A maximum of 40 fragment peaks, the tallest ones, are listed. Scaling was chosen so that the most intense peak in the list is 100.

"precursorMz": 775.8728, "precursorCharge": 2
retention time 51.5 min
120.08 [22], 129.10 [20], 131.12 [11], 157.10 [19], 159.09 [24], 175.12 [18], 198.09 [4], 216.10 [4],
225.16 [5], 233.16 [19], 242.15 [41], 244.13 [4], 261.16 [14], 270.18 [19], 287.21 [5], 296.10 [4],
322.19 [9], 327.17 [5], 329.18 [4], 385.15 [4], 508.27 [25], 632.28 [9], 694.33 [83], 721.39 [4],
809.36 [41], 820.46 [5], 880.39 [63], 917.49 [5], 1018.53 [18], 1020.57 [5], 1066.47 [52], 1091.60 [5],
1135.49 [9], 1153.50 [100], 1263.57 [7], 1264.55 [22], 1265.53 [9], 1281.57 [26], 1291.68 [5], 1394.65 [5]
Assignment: GVLQSWADGEWFR, 0.99
Calculated mass: 1549.7314 Da
Backbone bonds with an ion: 10 of 12
Peak identities:
120.08 [22] [immonium F], 129.10 [20] [a2], 131.12 [11] [unknown], 157.10 [19] [b2], 159.09 [24] [immonium W], 175.12 [18] [y1], 198.09 [4] [internal QS-H2O], 216.10 [4] [internal QS],
225.16 [5] [unknown], 233.16 [19] [unknown], 242.15 [41] [internal LQ], 244.13 [4] [unknown], 261.16 [14] [unknown], 270.18 [19] [b3], 287.21 [5] [unknown], 296.10 [4] [unknown],
322.19 [9] [y2], 327.17 [5] [unknown], 329.18 [4] [internal LQS], 385.15 [4] [unknown], 508.27 [25] [y3], 632.28 [9] [y10-H2O²⁺], 694.33 [83] [y5], 721.39 [4] [unknown],
809.36 [41] [y6], 820.46 [5] [unknown], 880.39 [63] [y7], 917.49 [5] [unknown], 1018.53 [18] [unknown], 1020.57 [5] [unknown], 1066.47 [52] [y8], 1091.60 [5] [unknown],
1135.49 [9] [y9-H2O], 1153.50 [100] [y9], 1263.57 [7] [unknown], 1264.55 [22] [y10-NH3], 1265.53 [9] [unknown], 1281.57 [26] [y10], 1291.68 [5] [unknown], 1394.65 [5] [y11]
Probable second peptide in the scan: FLAEASLVEQAFVK (2+, m/z 776.42): b2 261.16, y6 721.39, y7 820.46, y9 1020.57, y12 1291.68

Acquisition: Proteolysis: trypsin. Source instrument: Q Exactive.